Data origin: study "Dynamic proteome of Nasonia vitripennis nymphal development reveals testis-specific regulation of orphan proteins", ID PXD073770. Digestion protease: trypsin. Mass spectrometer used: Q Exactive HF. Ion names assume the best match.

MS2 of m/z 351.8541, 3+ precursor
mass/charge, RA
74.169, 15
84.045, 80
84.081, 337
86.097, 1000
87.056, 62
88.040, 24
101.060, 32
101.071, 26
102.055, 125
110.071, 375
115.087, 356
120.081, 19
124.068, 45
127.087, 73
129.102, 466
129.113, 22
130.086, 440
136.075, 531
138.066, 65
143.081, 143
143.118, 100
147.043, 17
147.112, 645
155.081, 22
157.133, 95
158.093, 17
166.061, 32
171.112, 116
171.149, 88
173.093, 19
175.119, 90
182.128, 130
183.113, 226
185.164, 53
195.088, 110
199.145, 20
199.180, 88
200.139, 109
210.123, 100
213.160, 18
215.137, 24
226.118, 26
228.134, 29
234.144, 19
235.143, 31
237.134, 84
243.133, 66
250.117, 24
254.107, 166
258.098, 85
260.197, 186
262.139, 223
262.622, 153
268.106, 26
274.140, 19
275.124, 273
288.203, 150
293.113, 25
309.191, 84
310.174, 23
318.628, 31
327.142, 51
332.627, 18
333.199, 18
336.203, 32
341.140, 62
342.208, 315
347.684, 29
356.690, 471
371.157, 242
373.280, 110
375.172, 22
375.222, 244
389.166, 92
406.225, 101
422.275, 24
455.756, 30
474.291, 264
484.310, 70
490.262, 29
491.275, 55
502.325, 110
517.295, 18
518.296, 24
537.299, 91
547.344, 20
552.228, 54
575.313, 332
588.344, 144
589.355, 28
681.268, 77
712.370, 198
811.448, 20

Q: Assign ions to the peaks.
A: 147.11 -> y1+ | 260.20 -> y2+ | 373.28 -> y3+ | 502.33 -> y4+ | 333.20 -> y5++ | 275.12 -> b2+ | 138.07 -> b2++ | 389.17 -> b3+ | 195.09 -> b3++ | 552.23 -> b4+ | 681.27 -> b5+ | 341.14 -> b5++ | 129.10 -> y1-H2O+ | 130.09 -> y1-NH3+ | 484.31 -> y4-H2O+ | 371.16 -> b3-H2O+ | 268.11 -> b4-NH3++ | 332.63 -> b5-NH3++ | 84.05 -> imm(E-H2O) | 84.08 -> imm(K-NH3) | 86.10 -> imm(L/I) | 87.06 -> imm(N) | 102.06 -> imm(E) | 110.07 -> imm(H) | 136.08 -> imm(Y)

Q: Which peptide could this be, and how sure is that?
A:
1. HHNYELIK: 99%

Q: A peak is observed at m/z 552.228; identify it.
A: At m/z 552.228 the ion is b4+, which denotes the first 4 residues (HHNY), charge 1+.

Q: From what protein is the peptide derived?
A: Uncharacterized protein (A0A7M7PXX6), residues 338 to 345 (not unique: other genes encoding it, 1).

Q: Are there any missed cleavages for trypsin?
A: Zero missed sites.